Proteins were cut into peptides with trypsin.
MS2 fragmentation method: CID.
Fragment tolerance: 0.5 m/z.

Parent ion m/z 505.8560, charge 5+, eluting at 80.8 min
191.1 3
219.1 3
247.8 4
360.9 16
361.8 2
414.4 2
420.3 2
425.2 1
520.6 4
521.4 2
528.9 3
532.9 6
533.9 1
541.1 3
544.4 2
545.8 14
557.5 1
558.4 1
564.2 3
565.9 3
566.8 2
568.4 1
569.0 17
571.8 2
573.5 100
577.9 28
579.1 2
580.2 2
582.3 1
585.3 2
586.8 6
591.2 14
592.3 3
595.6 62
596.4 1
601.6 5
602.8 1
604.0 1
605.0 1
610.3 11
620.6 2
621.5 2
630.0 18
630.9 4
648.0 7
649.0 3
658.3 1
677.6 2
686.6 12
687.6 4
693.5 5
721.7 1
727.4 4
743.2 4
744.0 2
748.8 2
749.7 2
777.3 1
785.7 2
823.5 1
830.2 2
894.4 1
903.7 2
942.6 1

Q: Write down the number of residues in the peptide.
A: 21 residues in total.

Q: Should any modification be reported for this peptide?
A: No, none.

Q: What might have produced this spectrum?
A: FAQTHIDEVIIGHTNEPEYRR
Reliability: 0.99

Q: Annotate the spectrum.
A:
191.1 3 a2
219.1 3 b2
247.8 4 y3^2+
360.9 16 y5^2+
361.8 2 none
414.4 2 none
420.3 2 none
425.2 1 none
520.6 4 none
521.4 2 none
528.9 3 none
532.9 6 y8^2+
533.9 1 none
541.1 3 none
544.4 2 none
545.8 14 none
557.5 1 none
558.4 1 none
564.2 3 none
565.9 3 none
566.8 2 none
568.4 1 none
569.0 17 b10-18^2+
571.8 2 none
573.5 100 none
577.9 28 b10^2+
579.1 2 none
580.2 2 none
582.3 1 none
585.3 2 none
586.8 6 none
591.2 14 none
592.3 3 none
595.6 62 none
596.4 1 none
601.6 5 none
602.8 1 none
604.0 1 none
605.0 1 none
610.3 11 y15^3+
620.6 2 none
621.5 2 none
630.0 18 y10^2+
630.9 4 none
648.0 7 none
649.0 3 none
658.3 1 none
677.6 2 none
686.6 12 y11^2+
687.6 4 none
693.5 5 none
721.7 1 none
727.4 4 none
743.2 4 y12^2+
744.0 2 none
748.8 2 none
749.7 2 none
777.3 1 none
785.7 2 none
823.5 1 none
830.2 2 none
894.4 1 none
903.7 2 none
942.6 1 none

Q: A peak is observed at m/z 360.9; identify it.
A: Peak at m/z 360.9, assigned y5^2+: the last 5 residues (PEYRR), charge 2+.

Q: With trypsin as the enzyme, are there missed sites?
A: The count is 1, after R20.

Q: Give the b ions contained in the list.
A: b2 and b10.